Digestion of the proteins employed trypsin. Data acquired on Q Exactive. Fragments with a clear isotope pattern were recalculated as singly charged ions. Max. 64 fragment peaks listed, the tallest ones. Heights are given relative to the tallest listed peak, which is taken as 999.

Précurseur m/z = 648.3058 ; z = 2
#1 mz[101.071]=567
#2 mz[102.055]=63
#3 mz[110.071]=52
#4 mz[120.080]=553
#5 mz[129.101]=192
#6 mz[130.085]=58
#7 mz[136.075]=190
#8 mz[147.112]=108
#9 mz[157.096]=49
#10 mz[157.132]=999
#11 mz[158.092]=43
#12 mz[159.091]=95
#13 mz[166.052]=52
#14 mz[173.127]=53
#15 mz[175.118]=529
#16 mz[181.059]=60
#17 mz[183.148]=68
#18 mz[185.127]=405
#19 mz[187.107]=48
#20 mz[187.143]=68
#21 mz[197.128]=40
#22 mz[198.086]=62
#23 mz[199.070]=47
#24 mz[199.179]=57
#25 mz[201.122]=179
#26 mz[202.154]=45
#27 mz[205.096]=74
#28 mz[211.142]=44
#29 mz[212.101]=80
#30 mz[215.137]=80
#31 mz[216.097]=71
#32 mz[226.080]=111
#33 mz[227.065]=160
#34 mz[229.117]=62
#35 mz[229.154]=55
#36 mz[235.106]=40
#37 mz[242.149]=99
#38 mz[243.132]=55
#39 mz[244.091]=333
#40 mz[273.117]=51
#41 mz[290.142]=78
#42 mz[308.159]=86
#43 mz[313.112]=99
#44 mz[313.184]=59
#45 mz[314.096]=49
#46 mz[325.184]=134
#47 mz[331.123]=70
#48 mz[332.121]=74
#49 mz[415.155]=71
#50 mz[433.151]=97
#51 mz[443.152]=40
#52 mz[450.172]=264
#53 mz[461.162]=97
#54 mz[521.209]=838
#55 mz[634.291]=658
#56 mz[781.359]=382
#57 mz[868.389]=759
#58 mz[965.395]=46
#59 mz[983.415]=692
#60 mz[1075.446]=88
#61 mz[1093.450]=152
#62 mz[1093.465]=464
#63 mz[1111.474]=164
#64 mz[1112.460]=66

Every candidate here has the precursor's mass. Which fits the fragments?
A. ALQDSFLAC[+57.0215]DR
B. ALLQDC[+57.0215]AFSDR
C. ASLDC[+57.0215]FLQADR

A - ALQDSFLAC[+57.0215]DR. Matched b and y ions per candidate: 11 for A, 4 for B and 2 for C.

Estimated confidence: secure
Identified fragments:
175.118 y1
290.142 y2
450.172 y3
521.209 y4
634.291 y5
781.359 y6
868.389 y7
983.415 y8
1111.474 y9
185.127 b2
313.184 b3
158.092 y1-17
273.117 y2-17
1093.465 y9-18
157.132 a2
216.097 internal QD-28
235.106 internal SF
242.149 internal LQ
244.091 internal QD
313.112 internal QDS-18
331.123 internal QDS
101.071 imm. Q
120.080 imm. F